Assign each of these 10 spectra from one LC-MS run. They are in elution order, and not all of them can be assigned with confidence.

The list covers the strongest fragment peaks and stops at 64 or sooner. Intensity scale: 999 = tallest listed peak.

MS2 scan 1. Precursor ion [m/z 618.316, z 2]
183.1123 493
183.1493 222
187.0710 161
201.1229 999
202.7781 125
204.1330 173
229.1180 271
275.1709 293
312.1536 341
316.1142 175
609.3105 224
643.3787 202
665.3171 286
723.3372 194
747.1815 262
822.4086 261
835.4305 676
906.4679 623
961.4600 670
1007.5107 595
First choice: EVTAGLVGPDAGK plus a sodium ion in place of a proton (+21.982 Da), site not determined [strong]
Annotated peaks:
| m/z | ion |
|---|---|
| 204.1330 | y2 |
| 275.1709 | y3 |
| 665.3171 | y7 |
| 835.4305 | y9 |
| 906.4679 | y10 |
| 1007.5107 | y11 |
| 229.1180 | b2 |
| 961.4600 | b10 |
| 312.1536 | b3-H2O |
| 201.1229 | a2 |
| 609.3105 | parent-H2O++ |

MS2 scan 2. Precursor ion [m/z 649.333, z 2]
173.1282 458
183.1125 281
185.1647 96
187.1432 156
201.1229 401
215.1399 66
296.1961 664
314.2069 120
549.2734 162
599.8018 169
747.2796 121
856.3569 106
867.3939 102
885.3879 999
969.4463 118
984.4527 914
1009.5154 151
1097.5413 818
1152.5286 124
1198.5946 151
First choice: VTLVSESEGLNK plus a sodium ion in place of a proton (+21.982 Da), site not determined [weak]
Annotated peaks:
| m/z | ion |
|---|---|
| 885.3879 | y8 |
| 984.4527 | y9 |
| 1097.5413 | y10 |
| 549.2734 | y10++ |
| 1198.5946 | y11 |
| 599.8018 | y11++ |
| 201.1229 | b2 |
| 314.2069 | b3 |
| 867.3939 | b8 |
| 183.1125 | b2-H2O |
| 296.1961 | b3-H2O |
| 173.1282 | a2 |
| 187.1432 | int(TL-CO) |
| 215.1399 | int(TL) |

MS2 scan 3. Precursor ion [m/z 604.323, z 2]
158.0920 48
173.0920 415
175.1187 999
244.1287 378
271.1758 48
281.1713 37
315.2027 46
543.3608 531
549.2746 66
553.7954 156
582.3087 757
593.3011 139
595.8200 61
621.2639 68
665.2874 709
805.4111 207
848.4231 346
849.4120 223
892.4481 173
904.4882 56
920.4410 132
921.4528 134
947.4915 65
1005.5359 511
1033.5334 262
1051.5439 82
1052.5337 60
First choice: TAAVGAGDIAALR, carrying a sodium ion in place of a proton (+21.982 Da) at an undetermined site [strong]
Annotated peaks:
| m/z | ion |
|---|---|
| 175.1187 | y1 |
| 543.3608 | y5 |
| 553.7954 | y12++ |
| 173.0920 | b2 |
| 244.1287 | b3 |
| 665.2874 | b8 |
| 849.4120 | b10 |
| 920.4410 | b11 |
| 1033.5334 | b12 |
| 158.0920 | y1-NH3 |
| 271.1758 | y2-NH3 |
| 848.4231 | y9-NH3 |
| 947.4915 | y10-NH3 |
| 892.4481 | a11 |
| 1005.5359 | a12 |

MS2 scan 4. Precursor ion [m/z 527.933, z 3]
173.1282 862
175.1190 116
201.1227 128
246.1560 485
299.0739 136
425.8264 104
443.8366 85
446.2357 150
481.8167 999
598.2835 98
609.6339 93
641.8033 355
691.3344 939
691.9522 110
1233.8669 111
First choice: SIVSNSIINADAEAR, carrying a sodium ion in place of a proton (+21.982 Da) at an undetermined site [weak]
Annotated peaks:
| m/z | ion |
|---|---|
| 175.1190 | y1 |
| 246.1560 | y2 |
| 446.2357 | y4 |
| 598.2835 | y11++ |
| 641.8033 | y12++ |
| 691.3344 | y13++ |
| 201.1227 | b2 |
| 173.1282 | a2 |

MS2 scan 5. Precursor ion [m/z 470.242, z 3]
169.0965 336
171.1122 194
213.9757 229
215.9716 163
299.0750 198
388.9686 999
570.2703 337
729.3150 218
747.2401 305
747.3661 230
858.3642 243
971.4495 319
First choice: GLVPAIEAADAMTK, carrying a sodium ion in place of a proton (+21.982 Da) at an undetermined site [weak]
Annotated peaks:
| m/z | ion |
|---|---|
| 729.3150 | y7 |
| 858.3642 | y8 |
| 971.4495 | y9 |
| 570.2703 | y11++ |
| 171.1122 | b2 |

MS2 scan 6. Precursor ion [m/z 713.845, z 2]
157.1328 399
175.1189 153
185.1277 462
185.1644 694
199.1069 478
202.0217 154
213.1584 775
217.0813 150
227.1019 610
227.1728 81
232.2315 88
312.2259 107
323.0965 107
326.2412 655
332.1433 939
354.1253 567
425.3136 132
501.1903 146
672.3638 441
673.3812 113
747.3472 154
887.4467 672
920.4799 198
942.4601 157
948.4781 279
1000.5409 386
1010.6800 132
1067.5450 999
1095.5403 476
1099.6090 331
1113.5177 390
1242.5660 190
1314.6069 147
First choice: LAEGNSIQLFPES plus a sodium ion in place of a proton (+21.982 Da), site not determined [weak]
Annotated peaks:
| m/z | ion |
|---|---|
| 354.1253 | y3 |
| 501.1903 | y4 |
| 942.4601 | y8 |
| 1113.5177 | y10 |
| 1242.5660 | y11 |
| 185.1277 | b2 |
| 157.1328 | a2 |

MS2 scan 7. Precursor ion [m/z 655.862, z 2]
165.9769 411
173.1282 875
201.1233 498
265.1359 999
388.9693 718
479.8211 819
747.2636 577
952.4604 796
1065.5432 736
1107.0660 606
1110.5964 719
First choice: unassigned

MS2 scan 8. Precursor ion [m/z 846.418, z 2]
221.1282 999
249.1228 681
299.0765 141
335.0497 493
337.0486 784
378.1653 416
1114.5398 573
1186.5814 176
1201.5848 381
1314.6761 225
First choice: TFELSPSWYVEALK with a sodium ion in place of a proton (+21.982 Da); the site is not settled [weak]
Annotated peaks:
| m/z | ion |
|---|---|
| 1201.5848 | y10 |
| 1314.6761 | y11 |
| 249.1228 | b2 |
| 378.1653 | b3 |
| 221.1282 | a2 |

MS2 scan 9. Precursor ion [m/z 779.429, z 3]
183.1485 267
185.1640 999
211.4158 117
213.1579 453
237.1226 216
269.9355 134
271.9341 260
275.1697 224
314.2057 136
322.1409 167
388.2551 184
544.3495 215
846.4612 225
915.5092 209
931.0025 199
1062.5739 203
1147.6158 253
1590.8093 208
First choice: LVTYGIVAGDVTPIEEIGVIGAK, carrying a sodium ion in place of a proton (+21.982 Da) at an undetermined site [weak]
Annotated peaks:
| m/z | ion |
|---|---|
| 275.1697 | y3 |
| 388.2551 | y4 |
| 544.3495 | y6 |
| 1147.6158 | y11 |
| 1590.8093 | y16 |
| 1062.5739 | y21++ |
| 213.1579 | b2 |
| 314.2057 | b3 |
| 185.1640 | a2 |

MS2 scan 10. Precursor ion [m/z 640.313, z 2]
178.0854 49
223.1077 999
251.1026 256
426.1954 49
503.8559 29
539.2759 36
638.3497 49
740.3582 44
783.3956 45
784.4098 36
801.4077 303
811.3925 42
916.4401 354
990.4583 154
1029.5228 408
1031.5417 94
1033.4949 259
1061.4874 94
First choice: none found

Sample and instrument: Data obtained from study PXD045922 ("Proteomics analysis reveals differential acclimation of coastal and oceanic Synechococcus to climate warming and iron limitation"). Two marine Synechococcus strains, an oceanic isolate (clade II) and a coastal isolate (clade CB5), were acclimated in semi-continuous triplicate cultures to iron-replete or iron-limited conditions at 27°C and 30°C to study how warming and iron limitation jointly shape physiology and the proteome. Proteomes were compared between temperature and iron treatments within each strain. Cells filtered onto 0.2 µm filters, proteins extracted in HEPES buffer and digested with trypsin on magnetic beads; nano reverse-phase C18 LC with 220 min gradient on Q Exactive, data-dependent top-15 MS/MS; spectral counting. Experimental condition: organism: Synechococcus sp; material: cells; medium: Aquil synthetic seawater. Cleavage enzyme: trypsin. The measurements were made on Q Exactive.